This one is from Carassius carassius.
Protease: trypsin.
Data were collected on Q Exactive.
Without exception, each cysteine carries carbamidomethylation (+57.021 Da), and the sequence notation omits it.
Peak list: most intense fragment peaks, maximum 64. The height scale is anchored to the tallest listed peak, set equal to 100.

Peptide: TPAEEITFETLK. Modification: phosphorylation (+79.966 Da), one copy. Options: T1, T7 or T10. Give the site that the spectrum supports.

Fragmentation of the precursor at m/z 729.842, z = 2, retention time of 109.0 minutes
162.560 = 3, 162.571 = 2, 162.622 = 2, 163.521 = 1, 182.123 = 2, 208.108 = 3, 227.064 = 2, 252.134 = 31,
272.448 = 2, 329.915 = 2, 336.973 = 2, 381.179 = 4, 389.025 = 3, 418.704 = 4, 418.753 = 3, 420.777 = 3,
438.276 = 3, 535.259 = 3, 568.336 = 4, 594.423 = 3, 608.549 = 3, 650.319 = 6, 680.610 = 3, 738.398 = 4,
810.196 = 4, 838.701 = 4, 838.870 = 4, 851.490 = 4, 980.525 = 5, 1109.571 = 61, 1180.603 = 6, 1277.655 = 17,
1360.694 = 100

It is T1, and not T7, that fits y(9) at 1109.571, y(10) at 1180.603 and y(11) at 1277.655. y(9) at 1109.571, y(10) at 1180.603 and y(11) at 1277.655: consistent with T1, not with T10. The position is T1, as in T[+79.9663]PAEEITFETLK.

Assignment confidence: secure, 99%
Assignments: 252.134 b(3)-H3PO4, 381.179 b(4)-H3PO4, 738.398 y(6), 851.490 y(7), 980.525 y(8), 1109.571 y(9), 1180.603 y(10), 1277.655 y(11)